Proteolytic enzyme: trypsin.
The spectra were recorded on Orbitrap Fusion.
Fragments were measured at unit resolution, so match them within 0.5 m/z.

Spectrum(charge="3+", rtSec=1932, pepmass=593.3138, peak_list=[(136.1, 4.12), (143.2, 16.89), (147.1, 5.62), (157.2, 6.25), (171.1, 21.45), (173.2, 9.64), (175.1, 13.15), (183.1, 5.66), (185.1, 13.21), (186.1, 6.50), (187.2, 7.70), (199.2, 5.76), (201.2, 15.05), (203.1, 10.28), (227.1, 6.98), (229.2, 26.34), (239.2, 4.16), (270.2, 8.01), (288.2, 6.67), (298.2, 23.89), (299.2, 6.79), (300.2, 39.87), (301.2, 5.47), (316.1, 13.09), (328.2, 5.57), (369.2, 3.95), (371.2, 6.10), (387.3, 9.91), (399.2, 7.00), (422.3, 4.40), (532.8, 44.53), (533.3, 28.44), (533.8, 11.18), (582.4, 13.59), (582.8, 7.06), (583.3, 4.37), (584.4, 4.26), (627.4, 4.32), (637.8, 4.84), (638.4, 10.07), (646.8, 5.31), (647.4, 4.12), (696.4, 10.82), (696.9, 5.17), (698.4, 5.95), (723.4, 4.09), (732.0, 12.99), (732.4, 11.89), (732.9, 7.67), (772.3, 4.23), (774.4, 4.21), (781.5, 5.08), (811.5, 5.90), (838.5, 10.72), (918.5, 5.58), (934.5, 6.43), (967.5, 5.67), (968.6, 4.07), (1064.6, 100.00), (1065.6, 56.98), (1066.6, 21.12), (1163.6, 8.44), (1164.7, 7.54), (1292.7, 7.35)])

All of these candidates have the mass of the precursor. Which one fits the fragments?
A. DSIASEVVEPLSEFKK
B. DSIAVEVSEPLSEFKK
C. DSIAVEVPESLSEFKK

Option C, DSIAVEVPESLSEFKK.

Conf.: confident
Fragment ions:
1064.6  y9
1065.6  y9 M+1
532.8  y9(2+)
298.2  b3-H2O
582.4  y10(2+)
185.1  b2-H2O
175.1  a2
316.1  b3
732.0  y13(2+)
696.4  y12(2+) or b7-H2O
838.5  y7
203.1  b2
638.4  y5
387.3  b4
1163.6  y10
1164.7  y10 M+1
1292.7  y11
288.2  a3
811.5  b8
967.5  y8
147.1  y1
646.8  y11(2+)
637.8  y11-H2O(2+)
422.3  y3
968.6  y8 M+1
369.2  b4-H2O